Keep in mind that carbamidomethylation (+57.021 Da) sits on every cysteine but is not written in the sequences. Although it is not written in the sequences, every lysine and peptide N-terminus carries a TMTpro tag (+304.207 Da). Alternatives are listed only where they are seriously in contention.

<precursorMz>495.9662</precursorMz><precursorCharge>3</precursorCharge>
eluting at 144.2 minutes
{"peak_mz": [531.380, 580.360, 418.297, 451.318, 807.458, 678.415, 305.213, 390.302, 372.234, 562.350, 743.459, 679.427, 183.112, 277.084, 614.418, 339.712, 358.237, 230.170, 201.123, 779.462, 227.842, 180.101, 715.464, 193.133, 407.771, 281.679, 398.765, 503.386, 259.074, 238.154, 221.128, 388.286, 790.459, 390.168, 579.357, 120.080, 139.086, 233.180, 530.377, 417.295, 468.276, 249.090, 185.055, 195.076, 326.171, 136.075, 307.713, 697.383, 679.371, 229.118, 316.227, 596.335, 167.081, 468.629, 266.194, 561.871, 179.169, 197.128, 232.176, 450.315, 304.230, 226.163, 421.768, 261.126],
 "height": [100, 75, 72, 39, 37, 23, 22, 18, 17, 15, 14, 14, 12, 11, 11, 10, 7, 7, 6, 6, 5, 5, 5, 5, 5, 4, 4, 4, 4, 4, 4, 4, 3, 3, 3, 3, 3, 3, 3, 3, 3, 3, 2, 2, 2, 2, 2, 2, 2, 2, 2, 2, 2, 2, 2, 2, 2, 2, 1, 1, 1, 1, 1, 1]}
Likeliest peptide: ILM(ox)EVEK
Confidence in the match: confident, 99%
Other contenders: none
Elemental formula: C54[13C]14H118N10[15N]4O19S; Calculated monoisotopic mass: 1484.8769 Da; Precursor mass error: -0.1 ppm; Explained intensity: 77%; Bonds covered: 6 of 6; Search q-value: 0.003; Protein match: Putative RNA-binding protein Luc7-like 1 (LUC7L, Q9NQ29); Residues: 155-161; Species: Homo sapiens; Neutral mass: 1484.877 Da; Stretches of unproven order: none
Labelled peaks: 531.38 b2; 580.36 y2; 418.30 b1; 451.32 y1; 807.46 b4; 678.42 b3; 305.21 tag ion; 390.30 a1; 562.35 y2-18; 743.46 b4-64; 679.43 y3; 277.08 int. M(ox)E; 614.42 b3-64; 201.12 int. EV-28; 779.46 a4; 281.68 y2-18^2; 503.39 a2; 259.07 int. M(ox)E-18; 790.46 y4-18; 390.17 int. LM(ox)E; 249.09 int. M(ox)E-28; 229.12 int. EV; 226.16 y1^2; 261.13 int. LM(ox)

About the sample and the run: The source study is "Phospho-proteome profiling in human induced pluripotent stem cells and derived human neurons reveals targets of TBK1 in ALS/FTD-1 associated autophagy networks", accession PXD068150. The biological source of the sample is Homo sapiens. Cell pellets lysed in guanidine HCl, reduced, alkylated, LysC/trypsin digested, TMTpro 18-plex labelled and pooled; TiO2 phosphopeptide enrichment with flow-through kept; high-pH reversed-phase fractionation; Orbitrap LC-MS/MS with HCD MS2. For digestion, trypsin was used. Precursors were fragmented using HCD.